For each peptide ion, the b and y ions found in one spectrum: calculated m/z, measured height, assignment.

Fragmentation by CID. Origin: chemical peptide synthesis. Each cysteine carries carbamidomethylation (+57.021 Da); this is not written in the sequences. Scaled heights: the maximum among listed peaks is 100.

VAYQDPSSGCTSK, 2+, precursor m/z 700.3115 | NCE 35
- 234.145	1 (y(2))
- 320.142	1 (y(6)++)
- 334.176	6 (b(3))
- 335.193	3 (y(3))
- 412.184	1 (y(8)++)
- 462.235	7 (b(4))
- 469.698	1 (y(9)++)
- 495.223	2 (y(4))
- 533.727	5 (y(10)++)
- 552.245	8 (y(5))
- 577.262	34 (b(5))
- 615.259	74 (y(11)++)
- 639.277	6 (y(6))
- 650.777	7 (y(12)++)
- 674.314	1 (b(6))
- 726.309	4 (y(7))
- 761.346	3 (b(7))
- 823.361	100 (y(8))
- 848.378	3 (b(8))
- 905.400	1 (b(9))
- 938.388	58 (y(9))
- 1065.431	3 (b(10))
- 1066.447	17 (y(10))
- 1166.478	2 (b(11))
- 1229.510	5 (y(11))
- 1253.510	2 (b(12))
- 1300.547	1 (y(12))

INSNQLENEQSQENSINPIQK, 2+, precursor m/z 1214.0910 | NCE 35
- 388.255	2 (y(3))
- 429.209	1 (b(4))
- 485.308	69 (y(4))
- 557.268	6 (b(5))
- 585.809	1 (y(10)++)
- 599.351	73 (y(5))
- 629.325	1 (y(11)++)
- 670.352	8 (b(6))
- 693.355	1 (y(12)++)
- 712.435	12 (y(6))
- 757.876	1 (y(13)++)
- 799.394	51 (b(7))
- 799.467	51 (y(7))
- 879.419	7 (y(15)++)
- 913.437	57 (b(8))
- 913.510	57 (y(8))
- 935.961	2 (y(16)++)
- 999.990	5 (y(17)++)
- 1042.480	69 (b(9))
- 1042.553	69 (y(9))
- 1057.011	11 (y(18)++)
- 1170.539	55 (b(10))
- 1170.611	55 (y(10))
- 1257.571	100 (b(11))
- 1257.643	100 (y(11))
- 1385.629	62 (b(12))
- 1385.702	62 (y(12))
- 1514.672	55 (b(13))
- 1514.745	55 (y(13))
- 1628.715	95 (b(14))
- 1628.787	95 (y(14))
- 1715.747	10 (b(15))
- 1757.830	43 (y(15))
- 1828.831	31 (b(16))
- 1870.914	25 (y(16))
- 1942.874	57 (b(17))
- 1998.973	4 (y(17))

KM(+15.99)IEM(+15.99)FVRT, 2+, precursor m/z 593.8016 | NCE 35
- 276.138	15 (b(2))
- 276.167	15 (y(2))
- 333.153	1 (b(5)++)
- 335.173	1 (y(5)++)
- 375.235	4 (y(3))
- 389.222	3 (b(3))
- 406.688	1 (b(6)++)
- 456.222	3 (b(7)++)
- 456.236	3 (y(7)++)
- 518.264	7 (b(4))
- 522.303	11 (y(4))
- 529.754	100 (y(8)++)
- 534.272	21 (b(8)++)
- 665.300	2 (b(5))
- 669.339	19 (y(5))
- 798.381	23 (y(6))
- 812.368	3 (b(6))
- 911.437	45 (b(7))
- 911.466	45 (y(7))
- 1058.501	41 (y(8))
- 1067.538	1 (b(8))

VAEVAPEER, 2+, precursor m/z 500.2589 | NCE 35
- 171.113	15 (b(2))
- 175.119	1 (y(1))
- 265.632	12 (y(4)++)
- 300.155	27 (b(3))
- 301.151	6 (y(5)++)
- 304.162	4 (y(2))
- 350.685	1 (y(6)++)
- 399.224	38 (b(4))
- 415.206	21 (y(7)++)
- 433.204	1 (y(3))
- 450.725	4 (y(8)++)
- 470.261	56 (b(5))
- 530.257	100 (y(4))
- 567.314	1 (b(6))
- 601.294	87 (y(5))
- 696.356	2 (b(7))
- 700.362	37 (y(6))
- 825.399	1 (b(8))
- 829.405	31 (y(7))
- 900.442	4 (y(8))

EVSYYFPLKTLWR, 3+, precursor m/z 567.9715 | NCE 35
- 175.119	1 (y(1))
- 229.118	2 (b(2))
- 237.645	1 (y(3)++)
- 288.169	1 (y(4)++)
- 316.150	1 (b(3))
- 352.216	2 (y(5)++)
- 361.198	5 (y(2))
- 408.758	1 (y(6)++)
- 457.285	14 (y(7)++)
- 474.282	1 (y(3))
- 479.214	1 (b(4))
- 530.819	30 (y(8)++)
- 575.330	2 (y(4))
- 612.350	100 (y(9)++)
- 614.816	1 (b(10)++)
- 642.277	1 (b(5))
- 671.358	1 (b(11)++)
- 693.882	19 (y(10)++)
- 703.425	1 (y(5))
- 737.398	41 (y(11)++)
- 764.398	1 (b(12)++)
- 786.932	1 (y(12)++)
- 789.345	1 (b(6))
- 816.509	1 (y(6))
- 886.398	1 (b(7))
- 913.562	1 (y(7))
- 1060.630	1 (y(8))